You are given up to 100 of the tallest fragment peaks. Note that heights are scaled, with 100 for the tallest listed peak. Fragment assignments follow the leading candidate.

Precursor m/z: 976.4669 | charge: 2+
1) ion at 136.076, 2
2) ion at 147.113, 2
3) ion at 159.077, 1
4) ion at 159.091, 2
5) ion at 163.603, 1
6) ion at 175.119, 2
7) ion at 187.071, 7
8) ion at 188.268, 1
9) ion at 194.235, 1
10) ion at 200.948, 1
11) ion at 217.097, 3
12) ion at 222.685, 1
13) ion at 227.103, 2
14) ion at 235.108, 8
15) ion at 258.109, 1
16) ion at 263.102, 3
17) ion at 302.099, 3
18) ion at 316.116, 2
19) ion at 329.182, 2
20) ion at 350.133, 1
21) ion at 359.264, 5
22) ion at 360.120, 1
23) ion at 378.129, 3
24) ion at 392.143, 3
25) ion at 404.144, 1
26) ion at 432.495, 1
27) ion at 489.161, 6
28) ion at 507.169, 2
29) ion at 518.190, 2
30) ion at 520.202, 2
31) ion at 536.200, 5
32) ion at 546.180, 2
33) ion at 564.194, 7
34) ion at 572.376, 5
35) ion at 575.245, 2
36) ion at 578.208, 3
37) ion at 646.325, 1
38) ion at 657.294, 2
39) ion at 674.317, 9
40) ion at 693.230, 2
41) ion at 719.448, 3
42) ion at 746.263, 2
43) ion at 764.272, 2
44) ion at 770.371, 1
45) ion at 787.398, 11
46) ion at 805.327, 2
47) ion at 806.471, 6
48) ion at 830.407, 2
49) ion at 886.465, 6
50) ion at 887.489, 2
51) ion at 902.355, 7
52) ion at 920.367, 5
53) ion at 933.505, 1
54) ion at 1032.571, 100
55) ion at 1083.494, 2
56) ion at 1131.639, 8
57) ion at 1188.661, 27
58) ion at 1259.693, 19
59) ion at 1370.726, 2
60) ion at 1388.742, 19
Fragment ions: [(147.113, "y1"), (359.264, "y3"), (572.376, "y5"), (719.448, "y6"), (806.471, "y7"), (1032.571, "y9"), (1131.639, "y10"), (1188.661, "y11"), (1259.693, "y12"), (1388.742, "y13"), (187.071, "b2"), (302.099, "b3"), (564.194, "b5"), (693.230, "b6"), (764.272, "b7"), (920.367, "b9"), (1370.726, "y13-H2O"), (546.180, "b5-H2O"), (746.263, "b7-H2O"), (902.355, "b9-H2O"), (159.077, "a2"), (536.200, "a5"), (217.097, "internal SF-H2O"), (227.103, "internal PE"), (235.108, "internal SF"), (258.109, "internal EAG"), (263.102, "internal N[+0.9840]F"), (378.129, "internal DN[+0.9840]F"), (392.143, "internal N[+0.9840]FE"), (507.169, "internal EDN[+0.9840]F"), (575.245, "internal PESFN"), (674.317, "internal PESFNV")]
Top hit: GEDN[+0.9840]FEAGVPESFNVLVK, probability 0.95
PTMs: deamidation on N4
Chemical formula: C87H130N20O31
Calculated mass: 1950.9211 Da
Matched intensity: 81%
Species: Paracoccus denitrificans
Neutral mass: 1950.919 Da
Order not fixed by the main ion series: G1-E2, N4-F5, P10-E11, N14-V15, L16-V17

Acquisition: Source organism: Paracoccus denitrificans SD1. Experimental condition: material: cells. The peptides result from digestion with trypsin. Spectra from Orbitrap Exploris 480, fragmentation method HCD.